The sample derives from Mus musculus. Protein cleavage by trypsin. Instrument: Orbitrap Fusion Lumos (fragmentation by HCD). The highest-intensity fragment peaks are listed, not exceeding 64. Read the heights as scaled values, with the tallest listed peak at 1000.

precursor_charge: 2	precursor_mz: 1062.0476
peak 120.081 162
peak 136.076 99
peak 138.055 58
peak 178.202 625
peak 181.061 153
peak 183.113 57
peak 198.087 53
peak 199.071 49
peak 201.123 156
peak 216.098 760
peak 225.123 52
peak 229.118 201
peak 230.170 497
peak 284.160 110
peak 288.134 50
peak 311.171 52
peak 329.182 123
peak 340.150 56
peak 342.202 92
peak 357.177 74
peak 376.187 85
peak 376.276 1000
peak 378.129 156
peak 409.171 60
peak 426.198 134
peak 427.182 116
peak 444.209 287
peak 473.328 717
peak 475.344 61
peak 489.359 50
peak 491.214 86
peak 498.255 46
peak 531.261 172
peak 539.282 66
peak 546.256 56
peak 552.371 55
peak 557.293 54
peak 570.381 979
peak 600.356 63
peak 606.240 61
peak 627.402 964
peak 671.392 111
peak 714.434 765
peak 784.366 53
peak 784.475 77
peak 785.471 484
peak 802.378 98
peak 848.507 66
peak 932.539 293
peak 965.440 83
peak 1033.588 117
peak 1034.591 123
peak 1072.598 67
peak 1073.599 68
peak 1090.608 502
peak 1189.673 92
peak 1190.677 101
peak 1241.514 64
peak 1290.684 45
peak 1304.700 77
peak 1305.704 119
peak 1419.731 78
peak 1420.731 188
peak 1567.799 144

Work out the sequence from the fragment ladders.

A precursor at m/z 1062.0476 with charge 2+ means a neutral mass of 2122.081 Da.

y ladder as read from the C-terminus, with water plus a proton (19.018) as the base:
y1 376.276: +357.258 = K(+229.16)
y2 473.328: +97.052 = P
y3 570.381: +97.053 = P
y4 627.402: +57.021 = G
y5 714.434: +87.032 = S
y6 785.471: +71.037 = A
y7 932.539: +147.068 = F
y8 1033.588: +101.049 = T
y9 1090.608: +57.020 = G
y10 1189.673: +99.065 = V
y11 1304.700: +115.027 = D
y12 1419.731: +115.031 = D
Taking the last y ion from MH+ leaves 703.36 = a gap (residues unknown)

Beginning at a proton (1.007), read the b ions from the N-terminus:
b2 216.098: +215.091 = perhaps N + T, or Q + S (order unknown)
b3 329.182: +113.084 = L/I
b4 444.209: +115.027 = D
b5 557.293: +113.084 = L/I

Across the two ladders, b 557.293 to the complement of y 1419.731: 147.07 = F

Sequence with mass gaps: (215.091 Da)LDLFDDVGTFASGPPK[TMT6plex]. Any L could be I.

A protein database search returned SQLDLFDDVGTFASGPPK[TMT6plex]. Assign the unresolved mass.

Gap 215.091 -> SQ (215.091)
Peptide mass: 2122.079 Da (calculated).

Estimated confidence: near certain, 99%
What each peak is:
376.276: y1
473.328: y2
570.381: y3
627.402: y4
714.434: y5
785.471: y6
932.539: y7
1033.588: y8
1090.608: y9
1189.673: y10
1304.700: y11
1419.731: y12
216.098: b2
329.182: b3
444.209: b4
557.293: b5
552.371: y3-18
1072.598: y9-18
198.087: b2-18
199.071: b2-17
311.171: b3-18
426.198: b4-18
427.182: b4-17
539.282: b5-18
201.123: int. LD-28
229.118: int. LD
342.202: int. LDL
357.177: int. QLD
376.187: int. DLF
378.129: int. FDD
491.214: int. DLFD
120.081: immonium F
230.170: cleaved tag
1034.591: y8+i
1073.599: y9-18+i
1190.677: y10+i
1305.704: y11+i